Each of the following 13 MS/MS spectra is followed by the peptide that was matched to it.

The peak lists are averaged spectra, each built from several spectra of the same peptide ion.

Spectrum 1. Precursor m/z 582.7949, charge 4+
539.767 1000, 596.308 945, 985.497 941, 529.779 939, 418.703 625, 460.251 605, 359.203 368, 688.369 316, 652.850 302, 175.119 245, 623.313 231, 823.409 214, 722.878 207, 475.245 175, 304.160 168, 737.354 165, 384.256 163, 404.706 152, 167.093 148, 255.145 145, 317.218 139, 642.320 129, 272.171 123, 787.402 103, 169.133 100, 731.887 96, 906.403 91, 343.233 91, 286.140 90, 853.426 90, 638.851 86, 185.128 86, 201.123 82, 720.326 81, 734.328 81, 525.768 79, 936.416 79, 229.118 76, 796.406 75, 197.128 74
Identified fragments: 175.12: y1 +R, 272.17: y2 +P, 359.20: y3 +S, 460.25: y4 +T, 623.31: y5 +Y, 737.35: y6 +N, 642.32: b5, 418.70: b6^2 +H(cam), 475.25: b7^2 +I, 539.77: b8^2 +E, 596.31: b9^2 +L, 652.85: b10^2 +I, 688.37: b11^2 +A, 731.89: b12^2 +S, 796.41: b13^2 +E, 853.43: b14^2 +N, 255.15: y2-NH3, 720.33: y6-NH3, 722.88: b12-H2O^2, 787.40: b13-H2O^2, 185.13: internal IA, 286.14: internal TSP
Putative peptide: VRQEEH(cam)IELIASENYTSPR
Est. probability: 95%
Monoisotopic mass: 2327.1506 Da; Bonds covered: 14 of 18

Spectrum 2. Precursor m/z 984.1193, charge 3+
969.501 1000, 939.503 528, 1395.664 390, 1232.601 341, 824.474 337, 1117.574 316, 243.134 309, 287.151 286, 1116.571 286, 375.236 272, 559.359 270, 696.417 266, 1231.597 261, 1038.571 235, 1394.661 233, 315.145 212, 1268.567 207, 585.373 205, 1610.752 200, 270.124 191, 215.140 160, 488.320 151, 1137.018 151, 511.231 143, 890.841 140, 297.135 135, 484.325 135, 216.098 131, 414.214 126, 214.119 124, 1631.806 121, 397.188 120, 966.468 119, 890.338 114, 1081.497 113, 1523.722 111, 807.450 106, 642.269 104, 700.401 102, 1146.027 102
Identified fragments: 375.24: y3 +TVR, 488.32: y4 +I, 559.36: y5 +A, 696.42: y6 +H, 824.47: y7 +Q, 939.50: y8 +D, 1038.57: y9 +V, 315.15: b2 +QW, 414.21: b3 +V, 807.45: y7-NH3, 297.14: b2-H2O, 397.19: b3-NH3, 511.23: b4-NH3, 642.27: b5-NH3, 287.15: a2
Putative peptide: QWVNMQDDYHCIYCIVDQHAITVR
Est. probability: 90%
Monoisotopic mass: 2949.3360 Da; Bonds covered: 9 of 23

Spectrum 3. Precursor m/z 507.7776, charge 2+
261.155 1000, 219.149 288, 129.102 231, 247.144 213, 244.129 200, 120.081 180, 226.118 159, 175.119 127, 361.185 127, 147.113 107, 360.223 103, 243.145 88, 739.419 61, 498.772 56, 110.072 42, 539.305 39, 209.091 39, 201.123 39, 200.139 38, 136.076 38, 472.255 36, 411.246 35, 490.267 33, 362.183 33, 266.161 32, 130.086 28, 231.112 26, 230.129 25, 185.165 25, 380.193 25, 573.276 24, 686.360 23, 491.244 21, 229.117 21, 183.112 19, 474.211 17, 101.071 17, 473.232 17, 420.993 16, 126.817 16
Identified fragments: 175.12: y1 +R, 411.25: y3 +HV, 539.31: y4 +Q, 739.42: y6 +SL, 362.18: b6-H2O^2, 101.07: a1, 498.77: p-H2O^2, 110.07: imm H, 120.08: imm F
Putative peptide: QFSLQHVR
Est. probability: 99%
Monoisotopic mass: 1013.5407 Da; Bonds covered: 4 of 7

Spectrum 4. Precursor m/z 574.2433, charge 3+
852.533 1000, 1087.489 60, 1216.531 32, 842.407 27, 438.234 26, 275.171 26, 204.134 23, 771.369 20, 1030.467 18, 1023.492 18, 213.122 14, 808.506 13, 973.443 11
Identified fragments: 204.13: y2 +GK, 275.17: y3 +A, 438.23: y4 +Y, 771.37: y7 +SM(ox)V, 842.41: y8 +A
Putative peptide: GTSDQEGGM(ox)ASM(ox)VYAGK
Est. probability: 90%
Monoisotopic mass: 1719.7080 Da; Bonds covered: 5 of 16

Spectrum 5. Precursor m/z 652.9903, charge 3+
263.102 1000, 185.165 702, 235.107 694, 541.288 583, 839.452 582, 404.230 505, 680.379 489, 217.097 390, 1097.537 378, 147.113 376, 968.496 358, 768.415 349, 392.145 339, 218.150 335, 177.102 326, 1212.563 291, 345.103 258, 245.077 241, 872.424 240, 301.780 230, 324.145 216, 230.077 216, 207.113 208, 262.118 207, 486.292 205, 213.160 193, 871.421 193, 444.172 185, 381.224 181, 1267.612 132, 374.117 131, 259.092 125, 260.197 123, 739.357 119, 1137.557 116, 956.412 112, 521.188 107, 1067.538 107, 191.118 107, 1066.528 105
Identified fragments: 147.11: y1 +K, 218.15: y2 +A, 404.23: y3 +W, 541.29: y4 +H, 768.42: y6 +NI, 839.45: y7 +A, 968.50: y8 +E, 1097.54: y9 +E, 1212.56: y10 +D, 374.12: internal DEE, 392.15: internal FDE, 444.17: internal EEAN, 521.19: internal FDEE
Putative peptide: ELQARFDEEANIHWAK
Est. probability: 99%
Monoisotopic mass: 1955.9490 Da; Bonds covered: 9 of 15

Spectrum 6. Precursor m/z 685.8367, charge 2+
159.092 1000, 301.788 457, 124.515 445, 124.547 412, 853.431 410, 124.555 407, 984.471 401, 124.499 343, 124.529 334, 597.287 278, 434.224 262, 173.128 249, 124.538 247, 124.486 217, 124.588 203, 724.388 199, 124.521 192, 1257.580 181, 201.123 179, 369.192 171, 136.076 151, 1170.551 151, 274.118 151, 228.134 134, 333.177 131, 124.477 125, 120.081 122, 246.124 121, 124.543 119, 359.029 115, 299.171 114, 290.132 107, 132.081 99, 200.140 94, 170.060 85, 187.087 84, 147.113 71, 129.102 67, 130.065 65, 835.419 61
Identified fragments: 147.11: y1 +K, 333.18: y3 +GE, 434.22: y4 +T, 597.29: y5 +Y, 724.39: y6 +I(me), 853.43: y7 +E, 984.47: y8 +M, 1170.55: y9 +W, 1257.58: y10 +S, 201.12: b2 +IS, 129.10: y1-H2O, 835.42: y7-H2O, 369.19: b3-H2O, 173.13: a2, 246.12: internal SW-CO, 274.12: internal SW, 136.08: imm Y, 159.09: imm W
Putative peptide: ISWMEI(me)YTGEK
Est. probability: 99%
Monoisotopic mass: 1369.6588 Da; Bonds covered: 9 of 10

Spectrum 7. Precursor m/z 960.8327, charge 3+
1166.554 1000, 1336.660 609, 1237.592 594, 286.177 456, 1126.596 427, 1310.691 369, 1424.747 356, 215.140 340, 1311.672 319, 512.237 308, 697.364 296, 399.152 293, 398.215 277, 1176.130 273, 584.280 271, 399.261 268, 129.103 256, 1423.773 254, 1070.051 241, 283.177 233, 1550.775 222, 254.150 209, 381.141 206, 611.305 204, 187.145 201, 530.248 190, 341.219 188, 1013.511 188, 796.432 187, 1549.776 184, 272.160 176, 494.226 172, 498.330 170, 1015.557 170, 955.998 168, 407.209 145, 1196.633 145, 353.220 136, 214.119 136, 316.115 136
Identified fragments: 398.22: y3 +HNK, 584.28: y5 +AD, 697.36: y6 +I, 796.43: y7 +V, 1196.63: y11, 1424.75: y13 +LD, 956.00: y18^2, 1013.51: y19^2 +D, 1070.05: y20^2 +L, 1126.60: y21^2 +L, 1176.13: y22^2 +V, 316.12: b3 +EGE, 530.25: b5 +TL, 129.10: y1-H2O, 399.15: b4-H2O, 512.24: b5-H2O, 611.31: b6-H2O, 187.15: internal TL-CO, 215.14: internal TL
Putative peptide: EGETLVLLDGTEAKLDADTLVIADHNK
Est. probability: 99%
Monoisotopic mass: 2879.4764 Da; Bonds covered: 12 of 26

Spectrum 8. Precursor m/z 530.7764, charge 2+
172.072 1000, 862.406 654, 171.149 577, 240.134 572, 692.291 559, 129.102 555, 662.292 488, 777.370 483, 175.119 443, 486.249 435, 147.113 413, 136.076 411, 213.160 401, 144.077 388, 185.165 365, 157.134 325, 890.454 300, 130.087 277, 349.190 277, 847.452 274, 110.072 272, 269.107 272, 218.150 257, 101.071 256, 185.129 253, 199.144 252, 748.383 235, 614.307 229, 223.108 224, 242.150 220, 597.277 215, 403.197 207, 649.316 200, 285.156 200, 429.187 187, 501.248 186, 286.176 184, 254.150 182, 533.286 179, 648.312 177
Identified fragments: 175.12: y1 +R, 662.29: y5, 862.41: y7 +SL, 199.14: b2 +VV, 286.18: b3 +S, 171.15: a2
Putative peptide: VVSLPC(cam)TER
Est. probability: 99%
Monoisotopic mass: 1059.5383 Da; Bonds covered: 4 of 8

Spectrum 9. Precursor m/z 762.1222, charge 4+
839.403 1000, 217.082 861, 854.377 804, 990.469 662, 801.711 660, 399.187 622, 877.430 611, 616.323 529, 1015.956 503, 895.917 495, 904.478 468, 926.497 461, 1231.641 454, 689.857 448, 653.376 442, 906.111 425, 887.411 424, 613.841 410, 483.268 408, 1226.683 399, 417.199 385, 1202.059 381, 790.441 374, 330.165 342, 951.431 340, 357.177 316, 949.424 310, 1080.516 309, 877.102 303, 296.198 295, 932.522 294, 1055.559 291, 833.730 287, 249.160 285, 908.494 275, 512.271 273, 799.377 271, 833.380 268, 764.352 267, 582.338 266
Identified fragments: 483.27: y4, 582.34: y5 +V, 653.38: y6 +A, 790.44: y7 +H, 904.48: y8 +N, 1231.64: y11 +PMV, 616.32: y11^2, 689.86: y12^2 +F, 895.92: y15^2 +HC(cam)D, 1080.52: y18^2 +LQQ, 1202.06: y20^2 +ND(me), 801.71: y20^3, 839.40: y21^3 +L, 877.10: y22^3 +L, 906.11: y23^3 +S, 217.08: b2 +TD, 330.17: b3 +L, 417.20: b4 +S, 887.41: y15-NH3^2, 951.43: y16-NH3^2, 399.19: b4-H2O, 512.27: b5-H2O, 357.18: internal LND(me), 877.43: y22^3+i
Putative peptide: TDLSLLND(me)LQQHC(cam)DFPMVNHAVHQAK
Est. probability: 95%
Monoisotopic mass: 3044.4597 Da; Bonds covered: 14 of 25

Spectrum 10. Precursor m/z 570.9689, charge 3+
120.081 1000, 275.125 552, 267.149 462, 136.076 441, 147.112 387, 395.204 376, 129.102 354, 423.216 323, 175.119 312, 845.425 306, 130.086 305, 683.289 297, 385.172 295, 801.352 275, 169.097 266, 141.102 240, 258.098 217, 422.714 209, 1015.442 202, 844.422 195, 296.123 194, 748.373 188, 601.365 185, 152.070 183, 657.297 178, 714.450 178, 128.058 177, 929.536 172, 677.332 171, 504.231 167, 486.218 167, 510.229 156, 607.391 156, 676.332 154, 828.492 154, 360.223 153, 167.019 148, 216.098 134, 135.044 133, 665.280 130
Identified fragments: 147.11: y1 +K, 601.37: y5, 714.45: y6 +L, 828.49: y7 +N, 929.54: y8 +T, 275.13: b2 +HH, 504.23: b4 +QT, 683.29: b5 +Y(ox), 129.10: y1-H2O, 130.09: y1-NH3, 385.17: b3-H2O, 486.22: b4-H2O, 665.28: b5-H2O, 136.08: imm Y
Putative peptide: HHQTY(ox)VTNLNNLIK
Est. probability: 99%
Monoisotopic mass: 1709.8849 Da; Bonds covered: 8 of 13

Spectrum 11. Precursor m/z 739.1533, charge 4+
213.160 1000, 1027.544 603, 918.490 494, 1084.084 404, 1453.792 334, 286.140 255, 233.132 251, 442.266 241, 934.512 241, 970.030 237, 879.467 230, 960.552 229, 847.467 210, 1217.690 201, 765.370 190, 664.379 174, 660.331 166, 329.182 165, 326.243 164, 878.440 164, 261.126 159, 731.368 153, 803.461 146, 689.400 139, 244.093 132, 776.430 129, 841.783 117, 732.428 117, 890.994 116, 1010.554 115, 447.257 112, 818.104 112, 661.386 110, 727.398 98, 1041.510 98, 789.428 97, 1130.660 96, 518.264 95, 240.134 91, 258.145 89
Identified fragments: 447.26: y5, 661.39: y7 +TL, 732.43: y8 +A, 803.46: y9 +A, 918.49: y10 +D, 879.47: y17^2, 213.16: b2 +LV, 326.24: b3 +L, 329.18: y4-NH3, 244.09: internal ADG, 286.14: internal DGL
Putative peptide: LVLADGLIDAS(cam)AQKPEMIIDAATLTGAAK
Est. probability: 90%
Monoisotopic mass: 2952.5842 Da; Bonds covered: 8 of 28

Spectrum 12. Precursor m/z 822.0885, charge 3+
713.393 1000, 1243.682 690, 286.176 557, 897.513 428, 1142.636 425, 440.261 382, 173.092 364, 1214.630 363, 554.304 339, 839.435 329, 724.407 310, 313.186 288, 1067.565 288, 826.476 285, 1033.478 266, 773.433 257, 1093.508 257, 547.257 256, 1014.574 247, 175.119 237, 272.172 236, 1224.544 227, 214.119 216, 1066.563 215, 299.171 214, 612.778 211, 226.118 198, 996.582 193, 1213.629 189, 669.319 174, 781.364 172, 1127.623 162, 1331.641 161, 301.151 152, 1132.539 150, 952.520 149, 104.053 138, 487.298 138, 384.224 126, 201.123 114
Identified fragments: 175.12: y1 +R, 487.30: y4 +AQI, 713.39: y6 +PE, 826.48: y7 +L, 897.51: y8 +A, 996.58: y9 +V, 1127.62: y10 +M, 781.36: b7, 1093.51: b11, 547.26: b11^2, 1224.54: b12 +M, 612.78: b12^2, 669.32: b13^2 +L, 173.09: a2, 286.18: a3, 313.19: internal AQI, 104.05: imm M
Putative peptide: AELMHQAPSGAMLMVALPEAQIR
Est. probability: 90%
Monoisotopic mass: 2463.2436 Da; Bonds covered: 10 of 22

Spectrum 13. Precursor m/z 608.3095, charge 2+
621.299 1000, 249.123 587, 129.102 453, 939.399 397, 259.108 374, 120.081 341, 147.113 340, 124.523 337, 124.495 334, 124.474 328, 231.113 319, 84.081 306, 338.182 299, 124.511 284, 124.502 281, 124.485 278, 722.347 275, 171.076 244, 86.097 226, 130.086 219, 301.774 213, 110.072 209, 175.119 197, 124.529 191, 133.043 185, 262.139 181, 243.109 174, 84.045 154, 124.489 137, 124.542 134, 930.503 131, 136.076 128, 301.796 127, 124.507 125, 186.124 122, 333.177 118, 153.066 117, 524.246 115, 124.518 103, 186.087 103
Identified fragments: 147.11: y1 +K, 262.14: y2 +D, 333.18: y3 +A, 186.09: b2 +AN, 243.11: b3 +G, 129.10: y1-H2O, 130.09: y1-NH3, 338.18: b4-H2O, 84.08: imm K-NH3, 86.10: imm L/I, 110.07: imm H, 136.08: imm Y
Putative peptide: ANGLNHYLADK
Est. probability: 99%
Monoisotopic mass: 1214.6044 Da; Bonds covered: 5 of 10

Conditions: The sample originates from Escherichia coli. The experiment used HCD for fragmentation.